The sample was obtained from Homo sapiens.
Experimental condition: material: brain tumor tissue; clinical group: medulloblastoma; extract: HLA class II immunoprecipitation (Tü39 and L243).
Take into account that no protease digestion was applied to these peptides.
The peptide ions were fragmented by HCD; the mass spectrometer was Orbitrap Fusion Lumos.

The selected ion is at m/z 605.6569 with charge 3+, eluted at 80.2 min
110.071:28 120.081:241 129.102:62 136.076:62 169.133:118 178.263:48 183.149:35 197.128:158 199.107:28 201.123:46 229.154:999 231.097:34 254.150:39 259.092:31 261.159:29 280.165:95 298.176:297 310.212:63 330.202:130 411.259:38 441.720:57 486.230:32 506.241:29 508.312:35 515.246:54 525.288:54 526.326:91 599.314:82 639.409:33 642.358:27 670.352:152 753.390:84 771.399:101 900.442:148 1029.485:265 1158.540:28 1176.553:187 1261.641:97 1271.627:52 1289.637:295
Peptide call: ERAELATEEFLPVTPI
Confidence: near certain
Monoisotopic mass: 1813.9462 Da
Error: +1.5 ppm
Share of listed intensity explained: 93%
Bonds covered: 10 of 15
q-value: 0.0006
Source protein: 26S proteasome non-ATPase regulatory subunit 2 (PSMD2, Q13200)
Location: 878-893
Order not fixed by the main ion series: E1-E4, P12-V13, P15-I16
Annotation: 229.154 is y2 | 298.176 is internal-PVT | 1289.637 is b11 | 1029.485 is b9 | 120.081 is immonium F | 1176.553 is b10 | 197.128 is internal-PV | 670.352 is b6 | 900.442 is b8 | 330.202 is y3 | 169.133 is internal-PV-CO | 771.399 is b7 | 1261.641 is a11 | 280.165 is internal-PVT-H2O | 526.326 is y5 | 753.390 is b7-H2O | 599.314 is b5 | 310.212 is internal-LPV | 441.720 is b8-H2O^2 | 515.246 is b9^2 | 1271.627 is b11-H2O | 201.123 is internal-VT | 411.259 is y4-H2O | 508.312 is y5-H2O | 231.097 is internal-TE | 639.409 is y6 | 486.230 is b4 | 259.092 is internal-EE | 506.241 is b9-H2O^2 | 261.159 is internal-FL | 199.107 is internal-TP | 1158.540 is b10-H2O | 642.358 is a6